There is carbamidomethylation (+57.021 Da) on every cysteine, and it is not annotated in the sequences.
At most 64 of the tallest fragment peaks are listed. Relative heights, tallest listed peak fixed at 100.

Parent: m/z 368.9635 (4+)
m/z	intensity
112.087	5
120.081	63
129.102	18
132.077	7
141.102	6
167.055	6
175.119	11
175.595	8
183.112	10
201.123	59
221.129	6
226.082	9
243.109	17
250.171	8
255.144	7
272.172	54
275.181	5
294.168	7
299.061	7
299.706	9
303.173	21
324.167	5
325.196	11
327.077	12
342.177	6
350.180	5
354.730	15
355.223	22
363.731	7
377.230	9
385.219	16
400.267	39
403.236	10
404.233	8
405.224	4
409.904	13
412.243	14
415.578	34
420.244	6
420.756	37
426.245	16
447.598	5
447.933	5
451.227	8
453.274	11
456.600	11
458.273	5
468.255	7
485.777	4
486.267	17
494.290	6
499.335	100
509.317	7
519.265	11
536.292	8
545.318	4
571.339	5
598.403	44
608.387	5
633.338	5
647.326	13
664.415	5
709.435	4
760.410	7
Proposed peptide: GIGR[Deamidated]TFNQVVKPR 90%; GIGRTFN[Deamidated]QVVKPR 5%
Chemical formula: C65H109N21O18
Precursor error: -0.7 ppm
Share of listed intensity explained: 55%
Bond coverage: 9 of 12
Species: Homo sapiens
Neutral mass: 1471.825 Da
Fragment annotation for the first candidate:
112.087  imm. R-NH3
120.081  imm. F
175.119  y1
243.109  int NQ
250.171  y4 2+
255.144  y2-NH3
272.172  y2
299.706  y5 2+
342.177  int NQV
355.223  y6-NH3 2+
363.731  y6 2+
385.219  b4
400.267  y3
412.243  y7-NH3 2+
420.756  y7 2+
458.273  a5
468.255  b5-H2O
485.777  y8-NH3 2+
486.267  b5
494.290  y8 2+
499.335  y4
598.403  y5
633.338  b6
709.435  y6-NH3

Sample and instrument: The sample derives from Homo sapiens. Fragmentation used: HCD.